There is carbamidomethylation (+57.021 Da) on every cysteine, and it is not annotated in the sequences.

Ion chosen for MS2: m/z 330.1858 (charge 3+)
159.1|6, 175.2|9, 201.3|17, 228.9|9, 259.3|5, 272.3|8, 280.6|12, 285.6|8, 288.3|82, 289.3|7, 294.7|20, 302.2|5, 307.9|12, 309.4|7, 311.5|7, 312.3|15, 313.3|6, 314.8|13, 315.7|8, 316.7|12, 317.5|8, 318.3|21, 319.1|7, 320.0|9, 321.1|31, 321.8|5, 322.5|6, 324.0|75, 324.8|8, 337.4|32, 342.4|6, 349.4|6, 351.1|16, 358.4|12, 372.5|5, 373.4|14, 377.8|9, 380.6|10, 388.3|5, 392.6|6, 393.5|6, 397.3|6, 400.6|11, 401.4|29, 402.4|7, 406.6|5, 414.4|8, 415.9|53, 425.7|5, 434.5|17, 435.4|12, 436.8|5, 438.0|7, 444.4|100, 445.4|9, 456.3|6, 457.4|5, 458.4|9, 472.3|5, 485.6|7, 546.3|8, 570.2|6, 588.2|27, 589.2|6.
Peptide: TGDKDAILR - 0.99
Modifications: none
Error: +0.7 ppm
Measured neutral mass: 987.536 Da
Residues the ladder does not order: K4-D5
Annotated peaks:
| m/z | ion |
|---|---|
| 444.4 | y8++ |
| 288.3 | y2 |
| 415.9 | y7++ |
| 401.4 | y3 |
| 588.2 | b6 |
| 358.4 | y6++ |
| 175.2 | y1 |
| 159.1 | b2 |
| 589.2 | b6 isotope |
| 472.3 | y4 |

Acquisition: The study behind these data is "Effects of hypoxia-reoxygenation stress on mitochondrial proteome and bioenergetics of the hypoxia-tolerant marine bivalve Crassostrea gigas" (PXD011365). The material is from Magallana gigas. Sample details: material: gill mitochondria; extract: phosphoprotein-enriched mitochondrial proteins. Proteins were subjected to digestion with trypsin. Fragment tolerance: 0.5 m/z.